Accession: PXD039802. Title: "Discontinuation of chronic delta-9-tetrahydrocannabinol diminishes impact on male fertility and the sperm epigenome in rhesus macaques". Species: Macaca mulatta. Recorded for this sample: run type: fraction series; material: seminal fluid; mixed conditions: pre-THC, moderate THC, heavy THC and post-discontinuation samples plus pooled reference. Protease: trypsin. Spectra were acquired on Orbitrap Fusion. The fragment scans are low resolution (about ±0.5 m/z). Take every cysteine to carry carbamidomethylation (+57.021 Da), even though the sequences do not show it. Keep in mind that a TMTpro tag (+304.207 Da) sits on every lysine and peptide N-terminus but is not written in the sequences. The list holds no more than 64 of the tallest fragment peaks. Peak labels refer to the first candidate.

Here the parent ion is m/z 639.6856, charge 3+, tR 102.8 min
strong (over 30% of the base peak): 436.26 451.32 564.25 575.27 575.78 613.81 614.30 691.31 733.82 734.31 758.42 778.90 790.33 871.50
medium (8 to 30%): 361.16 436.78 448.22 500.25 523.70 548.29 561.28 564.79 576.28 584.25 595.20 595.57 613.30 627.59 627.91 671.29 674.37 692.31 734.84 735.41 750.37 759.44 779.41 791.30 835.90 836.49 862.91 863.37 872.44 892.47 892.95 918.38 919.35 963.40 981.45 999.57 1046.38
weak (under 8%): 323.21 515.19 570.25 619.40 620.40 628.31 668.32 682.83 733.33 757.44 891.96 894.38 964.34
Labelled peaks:
- y2 +WR, 361.16
- y3 +S, 448.22
- y4 +Q, 576.28
- y5 +D, 691.31
- y6 +V, 790.33
- y7 +Q, 918.38
- y8 +Q, 1046.38
- y8^2+, 523.70
- y12^2+, 750.37
- b4, 758.42
- b5 +I, 871.50
- b6 +Q, 999.57
- b6^2+, 500.25
- b7^2+ +Q, 564.25
- b8^2+ +V, 613.81
- b9^2+ +D, 671.29
- b11^2+ +QS, 778.90
- b12-H2O^2+, 862.91
- y5 M+1, 692.31
- b4 M+1, 759.44
- y6 M+1, 791.30
- b5 M+1, 872.44
- y7 M+1, 919.35
Likeliest peptide: LGPWIQQVDQSWR (confidence 99%)
Modifications: only the fixed ones | Formula: C82[13C]7H134N22[15N]2O23 | Monoisotopic mass: 1916.0229 Da | Mass error: +6.3 ppm | Explained intensity: 47% | Bond coverage: 9 of 12 | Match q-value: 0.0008 | Protein match: Folate receptor alpha (FOLR1, F7BP60) | Location: 113-125 | Cleavage: one end was not made by the enzyme | Order taken from the database: G2-W4, W12-R13